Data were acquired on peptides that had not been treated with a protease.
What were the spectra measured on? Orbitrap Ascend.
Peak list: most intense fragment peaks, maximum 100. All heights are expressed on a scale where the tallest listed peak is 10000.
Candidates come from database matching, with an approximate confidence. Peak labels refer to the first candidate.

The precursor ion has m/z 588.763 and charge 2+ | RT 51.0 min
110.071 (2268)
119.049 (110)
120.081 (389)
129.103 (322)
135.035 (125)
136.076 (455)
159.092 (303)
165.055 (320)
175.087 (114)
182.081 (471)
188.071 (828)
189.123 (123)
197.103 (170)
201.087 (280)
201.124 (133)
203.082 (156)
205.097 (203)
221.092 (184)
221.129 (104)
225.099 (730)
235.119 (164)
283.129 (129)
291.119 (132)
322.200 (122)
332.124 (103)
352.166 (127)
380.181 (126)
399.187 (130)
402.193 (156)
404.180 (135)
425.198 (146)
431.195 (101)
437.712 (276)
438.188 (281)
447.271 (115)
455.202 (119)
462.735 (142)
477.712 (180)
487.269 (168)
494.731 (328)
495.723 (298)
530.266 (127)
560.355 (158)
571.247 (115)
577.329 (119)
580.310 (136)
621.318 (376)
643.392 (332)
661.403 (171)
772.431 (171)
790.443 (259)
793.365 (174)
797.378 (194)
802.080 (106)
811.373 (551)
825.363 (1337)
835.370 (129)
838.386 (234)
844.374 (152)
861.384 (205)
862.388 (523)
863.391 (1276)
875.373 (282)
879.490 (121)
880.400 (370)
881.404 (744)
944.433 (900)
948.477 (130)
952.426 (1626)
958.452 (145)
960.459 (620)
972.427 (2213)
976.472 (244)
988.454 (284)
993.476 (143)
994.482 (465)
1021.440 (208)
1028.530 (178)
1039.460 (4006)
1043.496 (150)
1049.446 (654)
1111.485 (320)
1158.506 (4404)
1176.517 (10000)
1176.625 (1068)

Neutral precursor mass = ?
A neutral mass of 1175.511 Da follows from (m/z − 1.00728) × 2.

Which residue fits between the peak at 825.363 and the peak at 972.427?
The step is 147.064; phenylalanine (F) has residue mass 147.068 and matches it.

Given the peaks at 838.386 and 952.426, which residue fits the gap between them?
Subtraction gives 114.040, which matches the residue mass of asparagine (N) (114.043).

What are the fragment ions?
[(1176.517, "p"), (1039.460, "y8"), (110.071, "imm H"), (972.427, "b8"), (952.426, "y7"), (825.363, "b7"), (944.433, "a8"), (225.099, "b2"), (120.081, "imm F"), (159.092, "imm W"), (838.386, "y6"), (1021.440, "y8-18"), (205.097, "y1"), (477.712, "b8-18^2"), (197.103, "a2"), (404.180, "b7-18^2"), (283.129, "b5-17^2"), (352.166, "y2")]

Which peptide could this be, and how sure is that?
HSNSRNEFW
Reliability: 0.99

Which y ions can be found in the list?
y1, y2, y6, y7 and y8.

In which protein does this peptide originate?
Calpain-5 (CAPN5, O15484), residues 151 to 159.

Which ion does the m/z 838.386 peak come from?
What appears at m/z 838.386 is y6, namely the last 6 residues (SRNEFW), charge 1+.